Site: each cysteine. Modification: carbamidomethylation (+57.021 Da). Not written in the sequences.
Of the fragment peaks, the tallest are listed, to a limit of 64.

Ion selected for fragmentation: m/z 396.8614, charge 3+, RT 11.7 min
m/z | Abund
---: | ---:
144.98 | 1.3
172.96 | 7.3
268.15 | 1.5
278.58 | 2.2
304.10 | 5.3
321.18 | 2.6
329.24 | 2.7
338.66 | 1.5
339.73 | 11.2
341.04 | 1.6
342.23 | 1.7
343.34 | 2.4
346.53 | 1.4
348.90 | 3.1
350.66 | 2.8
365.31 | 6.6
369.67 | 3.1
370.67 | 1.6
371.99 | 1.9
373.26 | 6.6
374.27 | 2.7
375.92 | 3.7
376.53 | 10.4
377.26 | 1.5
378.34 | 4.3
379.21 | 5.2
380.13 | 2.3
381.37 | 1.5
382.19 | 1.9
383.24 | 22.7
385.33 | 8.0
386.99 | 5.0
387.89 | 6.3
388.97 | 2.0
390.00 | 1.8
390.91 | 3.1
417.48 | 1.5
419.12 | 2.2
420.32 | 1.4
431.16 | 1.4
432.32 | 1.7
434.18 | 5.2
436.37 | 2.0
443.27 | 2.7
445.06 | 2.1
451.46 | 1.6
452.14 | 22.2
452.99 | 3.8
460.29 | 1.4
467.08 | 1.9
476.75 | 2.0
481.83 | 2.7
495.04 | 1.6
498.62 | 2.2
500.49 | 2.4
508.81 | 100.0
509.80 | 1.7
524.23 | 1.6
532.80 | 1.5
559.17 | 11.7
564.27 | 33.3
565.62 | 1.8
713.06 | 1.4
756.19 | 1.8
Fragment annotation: 508.81 y8^2 | 452.14 y7^2 | 559.17 y9^2 | 339.73 y8^3 | 376.53 b7-H2O^2 | 172.96 b2 | 304.10 y2 | 329.24 y5^2 | 419.12 y3
Proposed sequence: ATIM[Oxidation]VTHDER (prob. 99%)
Chemical formula: C48H81N15O18S | Theoretical neutral mass: 1187.5605 Da | Precursor error: +1.6 ppm | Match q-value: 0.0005 | Measured neutral mass: 1187.562 Da | Residues the ladder does not order: M4-V5, T6-H7, E9-R10

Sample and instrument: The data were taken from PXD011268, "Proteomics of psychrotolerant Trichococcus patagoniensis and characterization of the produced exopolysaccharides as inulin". The analysed material came from Trichococcus patagoniensis. Conditions of this sample: strain: DSM 18806T; material: cells; treatment: growth at 30 °C; extract: French press lysate, in-gel tryptic digest; fraction: gel slice d. The protein sample was treated with trypsin for digestion. Run on LTQ Orbitrap, fragmented with CID. MS2 resolution: low (0.5 m/z tolerance).